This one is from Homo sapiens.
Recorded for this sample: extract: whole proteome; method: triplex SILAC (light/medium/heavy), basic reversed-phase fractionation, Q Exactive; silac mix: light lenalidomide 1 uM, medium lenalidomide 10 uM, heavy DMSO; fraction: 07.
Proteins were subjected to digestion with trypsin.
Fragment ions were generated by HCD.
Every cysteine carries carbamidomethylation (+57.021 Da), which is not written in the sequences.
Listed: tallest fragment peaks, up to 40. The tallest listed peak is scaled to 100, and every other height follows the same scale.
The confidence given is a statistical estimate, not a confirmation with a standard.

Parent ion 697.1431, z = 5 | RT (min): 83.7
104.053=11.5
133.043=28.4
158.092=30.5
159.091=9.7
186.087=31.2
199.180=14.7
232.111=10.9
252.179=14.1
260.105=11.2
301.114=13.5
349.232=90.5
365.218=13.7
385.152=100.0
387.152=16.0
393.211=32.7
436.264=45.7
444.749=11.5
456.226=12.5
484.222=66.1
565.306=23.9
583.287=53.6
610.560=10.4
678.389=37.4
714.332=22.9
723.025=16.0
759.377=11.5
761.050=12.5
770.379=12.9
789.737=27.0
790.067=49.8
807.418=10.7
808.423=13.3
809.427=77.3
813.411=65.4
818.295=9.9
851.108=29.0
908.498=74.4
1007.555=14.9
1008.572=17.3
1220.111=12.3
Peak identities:
y14++: 770.379
y19+++: 723.025
y21+++: 789.737
y22+++: 813.411
y23+++: 851.108
b2+: 186.087
b3+: 301.114
b7+: 818.295
a2+: 158.092
QEE internal: 387.152
M immonium: 104.053
y21+++ isotope: 790.067
Match: NADMQEELIASLEEQLKLSGEHSESSTPRPR - fairly confident
Modifications: none
Precursor mass error: +0.0 ppm
Bonds covered: 8 of 30
Protein match: Pogo transposable element with ZNF domain (POGZ, Q7Z3K3)
Position in protein: 1342-1372
Order not shown by the fragments: N1-A2, M4-E7, S11-L12, E13-K17, L18-R31